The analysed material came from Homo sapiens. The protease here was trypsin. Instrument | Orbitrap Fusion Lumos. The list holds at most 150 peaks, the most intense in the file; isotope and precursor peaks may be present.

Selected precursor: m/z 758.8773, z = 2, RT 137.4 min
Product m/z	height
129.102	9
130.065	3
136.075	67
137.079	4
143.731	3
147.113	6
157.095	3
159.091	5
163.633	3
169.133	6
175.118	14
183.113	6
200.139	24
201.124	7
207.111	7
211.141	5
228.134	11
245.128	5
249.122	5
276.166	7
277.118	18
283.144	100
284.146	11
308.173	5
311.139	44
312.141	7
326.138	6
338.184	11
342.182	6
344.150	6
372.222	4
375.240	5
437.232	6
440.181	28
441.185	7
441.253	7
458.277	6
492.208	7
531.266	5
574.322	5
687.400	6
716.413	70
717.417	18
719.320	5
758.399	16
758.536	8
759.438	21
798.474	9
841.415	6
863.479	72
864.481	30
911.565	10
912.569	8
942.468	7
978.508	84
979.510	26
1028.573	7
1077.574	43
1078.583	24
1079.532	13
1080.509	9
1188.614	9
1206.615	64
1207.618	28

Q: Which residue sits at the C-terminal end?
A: That is arginine (R).

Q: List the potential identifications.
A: YFEVDFPMIVTR (confidence 0.99)

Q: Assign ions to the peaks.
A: Y immonium (136.075) | Y immonium isotope (137.079) | y1 (175.118) | internal-VT-H2O (183.113) | internal-VT (201.124) | internal-FP (245.128) | internal-FE-CO (249.122) | y2 (276.166) | internal-FE (277.118) | a2 (283.144) | a2 isotope (284.146) | b2 (311.139) | b2 isotope (312.141) | internal-PMI (342.182) | b3 (440.181) | b3 isotope (441.185) | internal-PMIV (441.253) | y6 (716.413) | y6 isotope (717.417) | y7 (863.479) | y7 isotope (864.481) | y8 (978.508) | y8 isotope (979.510) | y9 (1077.574) | y9 isotope (1078.583) | y10-H2O (1188.614) | y10 (1206.615) | y10 isotope (1207.618)